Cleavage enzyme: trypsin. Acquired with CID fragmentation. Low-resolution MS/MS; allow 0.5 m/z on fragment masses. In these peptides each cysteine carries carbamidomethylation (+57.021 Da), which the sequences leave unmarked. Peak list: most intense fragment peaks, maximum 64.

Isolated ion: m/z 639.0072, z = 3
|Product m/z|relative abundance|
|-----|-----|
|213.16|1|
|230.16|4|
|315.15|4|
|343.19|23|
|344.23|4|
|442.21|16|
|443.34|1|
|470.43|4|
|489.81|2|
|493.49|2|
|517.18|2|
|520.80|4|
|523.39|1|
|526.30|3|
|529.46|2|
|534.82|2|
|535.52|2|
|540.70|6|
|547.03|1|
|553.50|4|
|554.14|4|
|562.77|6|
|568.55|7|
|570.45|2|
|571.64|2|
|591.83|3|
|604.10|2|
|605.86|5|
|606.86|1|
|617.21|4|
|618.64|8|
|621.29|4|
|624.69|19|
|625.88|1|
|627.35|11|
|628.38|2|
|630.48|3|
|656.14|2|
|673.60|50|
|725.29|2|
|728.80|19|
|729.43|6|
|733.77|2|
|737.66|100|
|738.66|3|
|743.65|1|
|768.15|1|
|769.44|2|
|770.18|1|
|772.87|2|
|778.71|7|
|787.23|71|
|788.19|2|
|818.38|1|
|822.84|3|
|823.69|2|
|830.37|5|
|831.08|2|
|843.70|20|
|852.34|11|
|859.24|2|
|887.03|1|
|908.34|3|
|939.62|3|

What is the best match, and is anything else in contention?
(carb)-GELVQGFTTPGQFLHLK
How sure: 0.85

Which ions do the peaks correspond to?
230.16 = b2, 315.15 = a3, 343.19 = b3, 442.21 = b4, 443.34 = b4 M+1, 470.43 = y8++, 520.80 = y9++, 571.64 = y10++, 627.35 = b6, 628.38 = b6 M+1, 673.60 = y12++, 728.80 = y13-H2O++ or y13-NH3++, 737.66 = y13++, 787.23 = y14++, 843.70 = y15++, 939.62 = y8

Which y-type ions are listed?
y8, y9, y10, y12, y13, y14 and y15.

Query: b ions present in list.
b2, b3, b4 and b6.